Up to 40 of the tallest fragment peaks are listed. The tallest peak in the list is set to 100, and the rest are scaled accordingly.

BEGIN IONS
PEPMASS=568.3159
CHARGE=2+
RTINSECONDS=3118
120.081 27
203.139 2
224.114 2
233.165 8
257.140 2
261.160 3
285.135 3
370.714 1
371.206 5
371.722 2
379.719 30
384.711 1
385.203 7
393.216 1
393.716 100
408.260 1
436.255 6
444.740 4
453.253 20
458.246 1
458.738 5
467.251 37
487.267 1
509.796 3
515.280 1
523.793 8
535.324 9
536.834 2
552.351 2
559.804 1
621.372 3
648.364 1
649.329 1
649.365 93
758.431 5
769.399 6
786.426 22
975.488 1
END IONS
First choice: (+304.21)-MVNHFIA
Posterior probability: 0.98
Elemental formula: C46[13C]7H83N11[15N]2O12S
Mass error: -0.7 ppm
Bonds covered: 6 of 6
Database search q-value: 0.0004
Protein: Heat shock cognate 71 kDa protein (Hspa8, P63017)
Termini: one end was not made by the enzyme
Stretches of unproven order: none
Interpreted peaks:
y2 +IA	203.139
y4 +HF	487.267
b1 +(+304.21)-M	436.255
b2 +V	535.324
b3 +N	649.365
b4 +H	786.426
b4(2+)	393.716
b5(2+) +F	467.251
b6(2+) +I	523.793
b4-NH3	769.399
b4-H2O(2+)	384.711
b4-NH3(2+)	385.203
b5-H2O(2+)	458.246
b5-NH3(2+)	458.738
b6-NH3(2+)	515.280
a1	408.260
a3	621.372
a4	758.431
precursor-NH3(2+)	559.804
internal-FI-CO	233.165
internal-HF-CO	257.140
internal-FI	261.160
internal-HF	285.135
immonium F	120.081

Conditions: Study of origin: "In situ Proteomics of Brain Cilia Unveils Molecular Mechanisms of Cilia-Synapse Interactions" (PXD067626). Sample species: Mus musculus. Experimental condition: extract: streptavidin-enriched biotinylated proteins; fraction: fraction 9. Proteolysis: trypsin. MS2 fragmentation method: HCD.